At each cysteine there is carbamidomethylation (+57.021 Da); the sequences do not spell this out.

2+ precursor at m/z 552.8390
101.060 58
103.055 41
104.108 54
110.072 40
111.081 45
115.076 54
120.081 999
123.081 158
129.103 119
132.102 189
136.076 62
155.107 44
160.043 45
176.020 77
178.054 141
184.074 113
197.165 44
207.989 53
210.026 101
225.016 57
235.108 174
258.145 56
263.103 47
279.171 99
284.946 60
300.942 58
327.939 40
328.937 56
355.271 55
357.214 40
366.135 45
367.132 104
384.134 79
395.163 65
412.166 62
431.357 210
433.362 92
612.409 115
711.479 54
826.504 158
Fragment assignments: 120.081 [imm. F], 132.102 [y1], 235.108 [internal DF-CO], 826.504 [b8], 612.409 [b6], 279.171 [y2], 258.145 [internal LSG], 355.271 [b3], 711.479 [b7], 263.103 [internal DF], 357.214 [internal SGLV]
Peptide: KLLSGLVDFL - very strong, 99%
Mods: none | Formula: C53H89N11O14 | Matched intensity: 48% | Bond coverage: 5 of 9 | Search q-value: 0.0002 | Precursor neutral mass: 1103.663 Da | Order not shown by the fragments: K1-L3, S4-L6

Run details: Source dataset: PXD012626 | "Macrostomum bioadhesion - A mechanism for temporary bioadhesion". The sample is from Macrostomum lignano. Footprint, tail tissue or PNA pull-down proteins reduced (DTT), alkylated (iodoacetamide), digested with trypsin, chymotrypsin, V8, LysC or LysN, ZipTip C18 cleanup; nano-HPLC C18 column coupled to Q Exactive. Recorded for this sample: strain: DV1; material: tail tissue; extract: deglycosylated. Digestion: Lys-N. Instrument used: Q Exactive. Fragmentation used: HCD.